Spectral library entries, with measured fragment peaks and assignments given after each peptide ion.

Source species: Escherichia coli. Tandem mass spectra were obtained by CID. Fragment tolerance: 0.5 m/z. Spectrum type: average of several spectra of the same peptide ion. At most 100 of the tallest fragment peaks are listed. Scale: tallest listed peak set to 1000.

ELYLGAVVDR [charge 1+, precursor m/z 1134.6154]
[471.20, 10]
[488.20, 10]
[500.90, 13]
[516.10, 11]
[558.20, 66] <b5-H2O>
[559.20, 25] <b5-H2O iso1>
[599.30, 16]
[602.10, 10]
[616.30, 23] <y6>
[629.20, 61] <b6-H2O>
[630.30, 19] <b6-H2O iso1>
[633.20, 11]
[647.30, 26] <b6>
[701.20, 13]
[718.20, 11]
[728.10, 29]
[729.40, 26] <y7>
[746.30, 31] <b7>
[845.40, 14]
[892.50, 25] <y8>
[960.30, 11]
[1005.50, 189] <y9>
[1006.60, 66] <y9 iso1>
[1098.50, 24]
[1099.60, 31]
[1100.70, 10]
[1116.50, 1000] <prec-H2O>
[1117.50, 481]
[1118.60, 26]
Certainty: almost certain

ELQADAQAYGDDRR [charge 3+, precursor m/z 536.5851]
[197.10, 16]
[225.10, 26] <b2-H2O>
[309.80, 18]
[353.10, 242] <b3-H2O>
[354.20, 31]
[391.20, 23] <y6++>
[424.10, 89] <b4-H2O>
[425.20, 13] <b4-H2O iso1>
[426.70, 53] <y7++>
[450.10, 73]
[456.00, 307] <y12+++>
[490.70, 60] <y8++>
[491.40, 19]
[518.10, 13]
[519.30, 30]
[520.20, 11]
[521.70, 11]
[524.90, 177]
[526.40, 322] <y9++>
[527.60, 27]
[528.50, 11]
[574.90, 13]
[575.30, 10]
[583.90, 502] <y10++>
[584.70, 56]
[610.40, 30]
[619.50, 1000] <y11++>
[620.30, 19]
[674.90, 65]
[675.40, 21]
[683.50, 140] <y12++>
[684.40, 18]
[785.10, 25]
Certainty: almost certain